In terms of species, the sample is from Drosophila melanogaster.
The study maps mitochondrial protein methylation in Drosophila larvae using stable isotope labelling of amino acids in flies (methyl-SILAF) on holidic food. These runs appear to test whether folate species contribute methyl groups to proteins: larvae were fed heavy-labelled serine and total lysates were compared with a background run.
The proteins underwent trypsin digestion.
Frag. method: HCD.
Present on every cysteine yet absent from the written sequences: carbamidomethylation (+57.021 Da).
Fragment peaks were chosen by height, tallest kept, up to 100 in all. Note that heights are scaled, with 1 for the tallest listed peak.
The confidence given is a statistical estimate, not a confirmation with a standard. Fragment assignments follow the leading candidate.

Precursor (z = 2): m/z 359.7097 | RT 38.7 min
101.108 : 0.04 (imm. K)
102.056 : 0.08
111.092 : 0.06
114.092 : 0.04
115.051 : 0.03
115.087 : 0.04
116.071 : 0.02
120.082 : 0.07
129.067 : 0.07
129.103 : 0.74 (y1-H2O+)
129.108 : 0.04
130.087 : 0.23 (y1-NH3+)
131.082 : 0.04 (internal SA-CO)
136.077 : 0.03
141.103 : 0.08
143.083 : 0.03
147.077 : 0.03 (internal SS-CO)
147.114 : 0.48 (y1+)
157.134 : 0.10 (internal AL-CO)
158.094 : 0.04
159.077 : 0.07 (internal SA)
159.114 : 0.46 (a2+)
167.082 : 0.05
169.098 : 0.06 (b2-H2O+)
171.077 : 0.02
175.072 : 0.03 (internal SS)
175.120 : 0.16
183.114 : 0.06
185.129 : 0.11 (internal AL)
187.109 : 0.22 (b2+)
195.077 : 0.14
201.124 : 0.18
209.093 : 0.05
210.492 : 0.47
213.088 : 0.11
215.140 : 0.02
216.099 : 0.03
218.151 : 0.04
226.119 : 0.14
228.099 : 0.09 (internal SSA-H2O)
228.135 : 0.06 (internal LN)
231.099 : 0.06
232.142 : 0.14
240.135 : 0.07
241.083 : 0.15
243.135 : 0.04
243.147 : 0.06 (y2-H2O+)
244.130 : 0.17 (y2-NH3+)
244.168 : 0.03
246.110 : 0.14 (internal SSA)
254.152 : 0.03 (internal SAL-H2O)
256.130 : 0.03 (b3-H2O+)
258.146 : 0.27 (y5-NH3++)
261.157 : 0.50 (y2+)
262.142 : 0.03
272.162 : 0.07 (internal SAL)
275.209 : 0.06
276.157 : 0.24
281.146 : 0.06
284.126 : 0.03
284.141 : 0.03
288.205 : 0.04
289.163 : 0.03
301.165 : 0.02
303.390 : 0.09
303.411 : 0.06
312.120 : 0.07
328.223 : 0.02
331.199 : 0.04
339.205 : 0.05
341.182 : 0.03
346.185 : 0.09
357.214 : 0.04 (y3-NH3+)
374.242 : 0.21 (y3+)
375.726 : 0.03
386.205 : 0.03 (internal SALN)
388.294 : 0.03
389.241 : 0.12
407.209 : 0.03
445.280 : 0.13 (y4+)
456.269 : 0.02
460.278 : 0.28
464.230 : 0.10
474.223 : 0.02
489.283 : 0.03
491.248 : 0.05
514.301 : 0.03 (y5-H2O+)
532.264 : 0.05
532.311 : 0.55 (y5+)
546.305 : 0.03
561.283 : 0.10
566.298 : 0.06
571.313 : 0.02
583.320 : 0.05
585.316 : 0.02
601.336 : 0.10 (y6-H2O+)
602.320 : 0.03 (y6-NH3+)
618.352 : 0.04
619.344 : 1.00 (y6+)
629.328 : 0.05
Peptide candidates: {"VSSALNK": "99%"}
Modifications: none
Elemental formula: C30H55N9O11
Monoisotopic mass: 717.4021 Da
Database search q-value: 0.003
Protein match: RE40518p (TwdlM, Q9VBE2)
Residues: 151-157
Observed mass: 717.405 Da
Residues whose order the peaks leave open: none